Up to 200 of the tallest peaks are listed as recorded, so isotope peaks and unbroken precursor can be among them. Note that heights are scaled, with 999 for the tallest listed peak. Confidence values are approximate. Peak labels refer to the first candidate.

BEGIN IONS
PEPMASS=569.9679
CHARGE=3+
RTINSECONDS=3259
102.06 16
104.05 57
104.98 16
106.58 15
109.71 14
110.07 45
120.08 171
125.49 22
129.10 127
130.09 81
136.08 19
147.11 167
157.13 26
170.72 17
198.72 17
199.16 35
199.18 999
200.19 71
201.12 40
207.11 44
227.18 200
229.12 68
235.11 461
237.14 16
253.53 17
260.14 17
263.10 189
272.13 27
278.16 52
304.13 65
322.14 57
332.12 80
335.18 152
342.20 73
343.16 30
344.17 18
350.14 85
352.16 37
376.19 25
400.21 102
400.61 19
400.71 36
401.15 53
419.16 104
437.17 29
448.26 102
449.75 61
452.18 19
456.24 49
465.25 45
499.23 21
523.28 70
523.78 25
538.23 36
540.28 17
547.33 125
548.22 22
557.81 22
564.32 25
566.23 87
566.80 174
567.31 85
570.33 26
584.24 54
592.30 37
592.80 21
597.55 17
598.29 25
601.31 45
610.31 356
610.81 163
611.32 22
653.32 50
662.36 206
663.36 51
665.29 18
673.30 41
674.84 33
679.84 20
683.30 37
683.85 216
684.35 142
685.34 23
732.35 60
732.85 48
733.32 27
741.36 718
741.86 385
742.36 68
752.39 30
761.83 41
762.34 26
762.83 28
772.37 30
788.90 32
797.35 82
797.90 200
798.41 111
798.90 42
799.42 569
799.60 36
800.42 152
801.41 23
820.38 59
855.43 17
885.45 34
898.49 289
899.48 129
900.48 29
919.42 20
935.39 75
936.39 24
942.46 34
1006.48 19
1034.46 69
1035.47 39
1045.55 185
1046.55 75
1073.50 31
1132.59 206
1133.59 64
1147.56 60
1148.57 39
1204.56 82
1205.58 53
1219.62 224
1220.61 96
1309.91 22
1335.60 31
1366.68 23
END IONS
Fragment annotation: y1 +K at 147.11; y2 +M at 278.16; y3 +G at 335.18; y4 +L at 448.26; y5 +V at 547.33; y6 +D at 662.36; y7 +H at 799.42; y7^2 at 400.21; y8 +V at 898.49; y8^2 at 449.75; y9 +F at 1045.55; y9^2 at 523.28; y10 +S at 1132.59; y10^2 at 566.80; y11 +S at 1219.62; y11^2 at 610.31; y12 +F at 1366.68; y12^2 at 683.85; y13^2 +D at 741.36; b2 +II at 227.18; b3 +D at 342.20; y1-18 at 129.10; y1-17 at 130.09; y2-18 at 260.14; y11-18^2 at 601.31; y12-18^2 at 674.84; y13-18^2 at 732.35; y14-18^2 at 788.90; a2 at 199.18; internal ID-28 at 201.12; internal FS-28 at 207.11; internal ID at 229.12; internal FS at 235.11; internal VH at 237.14; internal DF at 263.10; internal FSS-18 at 304.13; internal FSS at 322.14; internal DFS-18 at 332.12; internal DFS at 350.14; internal VHD at 352.16; internal IDF at 376.19; internal DFSS at 437.17; internal HDVL at 465.25; internal FVHD at 499.23; immonium M at 104.05; immonium H at 110.07; immonium F at 120.08; a2 M+1 at 200.19; y7^2 M+1 at 400.71; y9^2 M+1 at 523.78; y11^2 M+1 at 610.81; y11^2 M+2 at 611.32; y6 M+1 at 663.36; y12^2 M+1 at 684.35; y13-18^2 M+1 at 732.85; y13^2 M+1 at 741.86; y13^2 M+2 at 742.36; y7 M+1 at 800.42; y8 M+1 at 899.48; y8 M+2 at 900.48; y9 M+1 at 1046.55; y10 M+1 at 1133.59; y11 M+1 at 1220.61
Match: IIDFSSFVHDVLGMK
Match probability: 0.99
Next best: n/a
PTMs: none | Chemical formula: C79H122N18O22S | Calculated monoisotopic mass: 1706.8702 Da | Intensity explained: 77% | Backbone bonds with an ion: 13 of 14 | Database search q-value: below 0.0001 | Taxon: Nitratidesulfovibrio vulgaris | Observed mass: 1706.882 Da

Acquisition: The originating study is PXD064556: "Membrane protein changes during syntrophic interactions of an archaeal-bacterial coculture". Species in the dataset: Nitratidesulfovibrio vulgaris str. Hildenborough and Methanococcus maripaludis S2. The sample: material: whole cells; medium: CCMA medium, anaerobic, 37 °C; time: stationary phase. Digestion was done with trypsin. Fragmentation: HCD; instrument: Orbitrap Exploris 480.